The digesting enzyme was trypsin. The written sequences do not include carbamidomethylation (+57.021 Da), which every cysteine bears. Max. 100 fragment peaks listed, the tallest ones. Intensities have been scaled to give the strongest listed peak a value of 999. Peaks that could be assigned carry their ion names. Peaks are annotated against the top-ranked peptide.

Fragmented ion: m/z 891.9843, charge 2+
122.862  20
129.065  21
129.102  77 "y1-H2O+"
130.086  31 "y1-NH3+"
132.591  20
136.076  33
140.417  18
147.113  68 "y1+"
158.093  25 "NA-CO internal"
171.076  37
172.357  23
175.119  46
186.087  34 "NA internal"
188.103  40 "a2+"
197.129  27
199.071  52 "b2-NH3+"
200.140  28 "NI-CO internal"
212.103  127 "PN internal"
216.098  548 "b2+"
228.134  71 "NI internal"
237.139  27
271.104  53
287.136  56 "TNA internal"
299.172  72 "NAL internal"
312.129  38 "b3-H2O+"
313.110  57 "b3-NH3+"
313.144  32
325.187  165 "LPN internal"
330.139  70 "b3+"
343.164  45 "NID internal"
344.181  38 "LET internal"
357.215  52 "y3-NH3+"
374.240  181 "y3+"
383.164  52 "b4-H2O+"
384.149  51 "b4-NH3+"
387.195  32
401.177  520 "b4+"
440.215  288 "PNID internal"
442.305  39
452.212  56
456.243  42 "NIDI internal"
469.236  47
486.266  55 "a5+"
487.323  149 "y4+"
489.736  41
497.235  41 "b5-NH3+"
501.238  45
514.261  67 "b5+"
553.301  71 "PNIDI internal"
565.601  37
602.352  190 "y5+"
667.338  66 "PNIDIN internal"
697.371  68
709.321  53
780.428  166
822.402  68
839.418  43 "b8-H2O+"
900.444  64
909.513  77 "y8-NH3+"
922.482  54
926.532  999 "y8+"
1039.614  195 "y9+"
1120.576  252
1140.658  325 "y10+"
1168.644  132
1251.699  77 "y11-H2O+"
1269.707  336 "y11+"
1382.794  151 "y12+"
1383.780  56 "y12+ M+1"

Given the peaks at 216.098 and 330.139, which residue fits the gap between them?
The observed gap, 114.041, agrees with the residue mass of asparagine (N), 114.043.

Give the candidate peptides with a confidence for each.
* NTNALETLPNIDINIK	99%
Probable co-eluting peptide: GGFIALSQM(ox)GDANASIPTPQPVYYR (3+), giving y1+ 175.119, y3+ 501.238, y5+ 697.371, y7+ 922.482, y9+ 1120.576